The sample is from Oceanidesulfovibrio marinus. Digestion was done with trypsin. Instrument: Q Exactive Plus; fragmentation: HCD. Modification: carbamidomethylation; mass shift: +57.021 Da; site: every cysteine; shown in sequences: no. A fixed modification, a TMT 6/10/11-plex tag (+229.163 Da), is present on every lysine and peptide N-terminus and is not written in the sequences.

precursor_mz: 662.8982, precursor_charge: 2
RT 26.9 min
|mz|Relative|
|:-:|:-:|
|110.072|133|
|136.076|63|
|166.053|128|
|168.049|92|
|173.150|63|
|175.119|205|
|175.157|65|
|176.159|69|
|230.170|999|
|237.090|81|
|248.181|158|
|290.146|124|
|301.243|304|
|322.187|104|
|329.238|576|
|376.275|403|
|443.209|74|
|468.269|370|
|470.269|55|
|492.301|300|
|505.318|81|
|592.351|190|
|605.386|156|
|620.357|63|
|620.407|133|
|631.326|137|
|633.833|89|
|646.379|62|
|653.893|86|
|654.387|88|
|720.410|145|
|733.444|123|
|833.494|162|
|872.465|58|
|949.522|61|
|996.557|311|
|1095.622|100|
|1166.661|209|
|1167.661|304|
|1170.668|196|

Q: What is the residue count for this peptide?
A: The peptide is 7 residues long.

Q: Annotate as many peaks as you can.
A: 376.275 = y1 +K | 505.318 = y2 +E | 592.351 = y3 +S | 720.410 = y4 +Q | 833.494 = y5 +L | 996.557 = y6 +Y | 329.238 = b1 +V | 492.301 = b2 +Y | 605.386 = b3 +L | 733.444 = b4 +Q | 949.522 = b6 +SE | 301.243 = a1 | 653.893 = prec-18^2 | 654.387 = prec-17^2 | 136.076 = immonium Y | 230.170 = tag ion

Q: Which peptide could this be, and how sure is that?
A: VYLQSEK
Chance of being right: 99%
Close rivals: none found

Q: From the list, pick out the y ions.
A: y1, y2, y3, y4, y5 and y6.

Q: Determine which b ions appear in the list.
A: b1, b2, b3, b4 and b6.

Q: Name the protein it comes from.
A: PPM-type phosphatase domain-containing protein (E8L03_11380, A0ABX6NHG9), residues 150 to 156.